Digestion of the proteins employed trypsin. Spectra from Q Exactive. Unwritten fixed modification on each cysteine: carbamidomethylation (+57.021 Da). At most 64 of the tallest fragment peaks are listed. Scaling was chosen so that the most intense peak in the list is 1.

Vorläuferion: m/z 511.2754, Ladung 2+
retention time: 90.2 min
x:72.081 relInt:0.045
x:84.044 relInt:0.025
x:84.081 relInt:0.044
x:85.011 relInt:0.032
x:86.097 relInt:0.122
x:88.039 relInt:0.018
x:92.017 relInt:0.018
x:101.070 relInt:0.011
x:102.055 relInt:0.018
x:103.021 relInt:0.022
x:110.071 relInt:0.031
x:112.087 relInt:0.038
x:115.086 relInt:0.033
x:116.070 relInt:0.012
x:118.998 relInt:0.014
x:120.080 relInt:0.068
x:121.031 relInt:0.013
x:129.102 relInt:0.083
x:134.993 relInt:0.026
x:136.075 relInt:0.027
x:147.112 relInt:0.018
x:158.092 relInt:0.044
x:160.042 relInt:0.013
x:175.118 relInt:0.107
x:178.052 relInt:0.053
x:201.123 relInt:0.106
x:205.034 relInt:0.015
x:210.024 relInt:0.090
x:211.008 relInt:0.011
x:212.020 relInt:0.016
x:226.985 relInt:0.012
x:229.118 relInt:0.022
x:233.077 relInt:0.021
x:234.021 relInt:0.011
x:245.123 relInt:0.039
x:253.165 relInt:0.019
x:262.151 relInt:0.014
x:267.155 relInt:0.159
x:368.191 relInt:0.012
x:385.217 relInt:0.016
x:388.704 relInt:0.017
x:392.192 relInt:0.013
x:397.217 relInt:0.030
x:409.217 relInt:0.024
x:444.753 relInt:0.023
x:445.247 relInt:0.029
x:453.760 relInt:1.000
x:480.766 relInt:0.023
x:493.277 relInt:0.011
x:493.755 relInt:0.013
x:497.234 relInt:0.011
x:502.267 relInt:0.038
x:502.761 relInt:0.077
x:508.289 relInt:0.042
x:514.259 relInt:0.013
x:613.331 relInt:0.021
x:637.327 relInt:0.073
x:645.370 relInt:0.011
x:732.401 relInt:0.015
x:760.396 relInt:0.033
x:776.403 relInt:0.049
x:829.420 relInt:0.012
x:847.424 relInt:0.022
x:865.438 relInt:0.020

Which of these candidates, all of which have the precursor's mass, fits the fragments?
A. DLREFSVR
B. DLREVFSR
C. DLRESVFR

Select B (DLREVFSR).

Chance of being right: 0.99
Interpreted peaks:
- imm V, 72.081
- imm E-H2O, 84.044
- imm L/I, 86.097
- a_1, 88.039
- imm E, 102.055
- imm R-NH3, 112.087
- imm F, 120.080
- y_1-NH3, 158.092
- y_1, 175.118
- a_2, 201.123
- b_2, 229.118
- y_2-NH3, 245.123
- y_2, 262.151
- b_3-NH3, 368.191
- b_3, 385.217
- y_6-NH3++, 388.704
- y_3-NH3, 392.192
- y_6++, 397.217
- y_3, 409.217
- y_7-H2O++, 444.753
- y_7-NH3++, 445.247
- y_7++, 453.760
- b_4-NH3, 497.234
- precursor-H2O++, 502.267
- precursor-NH3++, 502.761
- y_4, 508.289
- b_4, 514.259
- b_5, 613.331
- y_5, 637.327
- a_6, 732.401
- b_6, 760.396
- y_6-NH3, 776.403
- b_7-H2O, 829.420
- b_7, 847.424